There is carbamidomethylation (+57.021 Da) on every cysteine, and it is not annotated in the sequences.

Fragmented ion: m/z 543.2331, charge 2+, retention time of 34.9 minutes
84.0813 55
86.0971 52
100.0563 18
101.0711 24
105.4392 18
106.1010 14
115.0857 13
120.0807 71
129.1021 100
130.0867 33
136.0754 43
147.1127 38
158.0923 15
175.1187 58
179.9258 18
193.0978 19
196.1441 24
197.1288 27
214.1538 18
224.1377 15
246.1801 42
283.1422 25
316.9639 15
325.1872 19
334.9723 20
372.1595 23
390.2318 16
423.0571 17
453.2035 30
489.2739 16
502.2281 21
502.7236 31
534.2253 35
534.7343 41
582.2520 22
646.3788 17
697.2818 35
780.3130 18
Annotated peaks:
86.0971	L/I immonium
101.0711	a1
136.0754	Y immonium
158.0923	y1-NH3
175.1187	y1
214.1538	a2
224.1377	b2-H2O
325.1872	b3-CH4SO
372.1595	b3-NH3
453.2035	y3
534.2253	parent-H2O²⁺
582.2520	y4
697.2818	y5
780.3130	y6-CH4SO
Leading candidate: QLM[Oxidation]DEYDR
Conf.: 0.99
Next best: none
PTMs: oxidation on M3
Molecular formula: C44H68N12O18S
Explained intensity: 36%
Backbone bonds with an ion: 4 of 7
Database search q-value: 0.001
Organism: Bacillus atrophaeus
Precursor neutral mass: 1084.452 Da

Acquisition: The sample was taken from Bacillus atrophaeus ATCC 9372. Recorded for this sample: strain: ATCC 9372; material: spores; extract: SDS-PAGE single band, trypsin digest. Enzymatic digestion was performed using trypsin. Spectra from Q Exactive HF.